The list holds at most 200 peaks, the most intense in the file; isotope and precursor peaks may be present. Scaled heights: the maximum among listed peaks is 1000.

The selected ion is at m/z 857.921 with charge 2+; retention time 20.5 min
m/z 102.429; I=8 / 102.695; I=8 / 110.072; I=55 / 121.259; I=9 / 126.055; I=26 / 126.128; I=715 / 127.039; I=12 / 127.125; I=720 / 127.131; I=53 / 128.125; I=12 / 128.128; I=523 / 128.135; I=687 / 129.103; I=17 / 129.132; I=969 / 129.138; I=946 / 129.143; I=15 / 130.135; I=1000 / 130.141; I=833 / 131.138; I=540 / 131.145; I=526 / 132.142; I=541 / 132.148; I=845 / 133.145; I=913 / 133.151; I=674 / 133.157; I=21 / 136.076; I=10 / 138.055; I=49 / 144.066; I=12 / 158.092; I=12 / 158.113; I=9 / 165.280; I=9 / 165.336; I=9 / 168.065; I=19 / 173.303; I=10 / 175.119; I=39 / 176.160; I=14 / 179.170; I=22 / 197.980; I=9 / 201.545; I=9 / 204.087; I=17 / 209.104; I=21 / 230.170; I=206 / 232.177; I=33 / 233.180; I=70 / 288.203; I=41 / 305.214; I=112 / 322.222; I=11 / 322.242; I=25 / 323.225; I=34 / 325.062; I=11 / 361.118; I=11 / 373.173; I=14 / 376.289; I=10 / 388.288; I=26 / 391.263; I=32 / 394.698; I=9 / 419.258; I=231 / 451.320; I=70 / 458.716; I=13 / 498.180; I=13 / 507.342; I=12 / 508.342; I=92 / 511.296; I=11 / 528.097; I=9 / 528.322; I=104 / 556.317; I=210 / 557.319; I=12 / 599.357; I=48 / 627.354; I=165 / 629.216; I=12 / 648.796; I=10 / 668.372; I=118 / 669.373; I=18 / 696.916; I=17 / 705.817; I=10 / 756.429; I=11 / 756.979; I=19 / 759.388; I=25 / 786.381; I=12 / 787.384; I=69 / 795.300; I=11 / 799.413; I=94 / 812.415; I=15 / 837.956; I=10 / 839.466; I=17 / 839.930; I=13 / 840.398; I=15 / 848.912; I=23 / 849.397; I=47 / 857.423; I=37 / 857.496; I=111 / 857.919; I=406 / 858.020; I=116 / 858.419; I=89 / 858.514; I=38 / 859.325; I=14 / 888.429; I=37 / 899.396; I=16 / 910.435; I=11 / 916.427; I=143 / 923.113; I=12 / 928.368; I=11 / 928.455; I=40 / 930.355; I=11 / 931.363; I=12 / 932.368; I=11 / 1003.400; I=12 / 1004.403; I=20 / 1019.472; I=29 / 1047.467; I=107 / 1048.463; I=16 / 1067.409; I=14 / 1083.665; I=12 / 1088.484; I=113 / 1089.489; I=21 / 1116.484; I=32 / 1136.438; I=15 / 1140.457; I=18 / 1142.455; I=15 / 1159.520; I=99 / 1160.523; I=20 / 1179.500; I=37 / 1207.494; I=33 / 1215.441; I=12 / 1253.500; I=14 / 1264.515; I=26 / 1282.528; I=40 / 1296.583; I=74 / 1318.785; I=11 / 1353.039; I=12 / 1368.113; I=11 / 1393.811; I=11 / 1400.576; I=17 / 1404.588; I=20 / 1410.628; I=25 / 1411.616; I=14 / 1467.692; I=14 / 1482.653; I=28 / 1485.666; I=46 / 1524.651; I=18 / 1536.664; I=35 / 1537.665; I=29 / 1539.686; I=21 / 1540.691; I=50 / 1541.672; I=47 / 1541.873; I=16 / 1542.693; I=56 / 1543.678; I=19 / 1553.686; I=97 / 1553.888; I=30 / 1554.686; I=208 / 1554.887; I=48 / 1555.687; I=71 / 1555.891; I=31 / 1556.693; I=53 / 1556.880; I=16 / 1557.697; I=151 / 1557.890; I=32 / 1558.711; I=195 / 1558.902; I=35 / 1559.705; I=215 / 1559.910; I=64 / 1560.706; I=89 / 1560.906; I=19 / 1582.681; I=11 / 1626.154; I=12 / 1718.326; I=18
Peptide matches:
1. [TMTpro]-NHAC[Carbamidomethyl]EMC[Carbamidomethyl]GK[TMTpro] (0.99)
PTMs: a TMTpro tag on the N-terminus, carbamidomethylation on C4, carbamidomethylation on C7 and a TMTpro tag on K9
Elemental formula: C57[13C]14H117N17[15N]4O21S3
Intensity explained: 79%
Backbone bonds with an ion: 8 of 8
Observed mass: 1713.827 Da
Stretches of unproven order: none
Assigned peaks: 110.072 [Imm-H] | 126.128 [reporter] | 127.125 [reporter] | 127.131 [reporter] | 128.125 [reporter] | 128.128 [reporter] | 128.135 [reporter] | 129.132 [reporter] | 129.138 [reporter] | 129.143 [reporter] | 130.135 [reporter] | 130.141 [reporter] | 131.138 [reporter] | 131.145 [reporter] | 132.142 [reporter] | 132.148 [reporter] | 133.145 [reporter] | 133.151 [reporter] | 133.157 [reporter] | 209.104 [internal HA] | 305.214 [whole tag] | 361.118 [internal AC[Carbamidomethyl]E] | 391.263 [a1] | 419.258 [b1] | 451.320 [y1] | 458.716 [b5++] | 498.180 [internal HAC[Carbamidomethyl]E] | 508.342 [y2] | 528.322 [a2] | 556.317 [b2] | 557.319 [b2 iso1] | 599.357 [a3] | 627.354 [b3] | 648.796 [y8++] | 668.372 [y3] | 669.373 [y3 iso1] | 759.388 [a4] | 787.384 [b4] | 799.413 [y4] | 848.912 [prec-H2O++] | 857.919 [prec++] | 858.419 [prec++ iso1] | 888.429 [a5] | 899.396 [b5-NH3] | 916.427 [b5] | 928.455 [y5] | 1019.472 [a6] | 1047.467 [b6] | 1048.463 [b6 iso1] | 1088.484 [y6] | 1089.489 [y6 iso1] | 1159.520 [y7] | 1160.523 [y7 iso1] | 1179.500 [a7] | 1207.494 [b7] | 1264.515 [b8] | 1296.583 [y8]

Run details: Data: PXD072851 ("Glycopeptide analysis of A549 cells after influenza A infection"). Peptides were produced with trypsin as the protease. The technique used to fragment the peptides was HCD.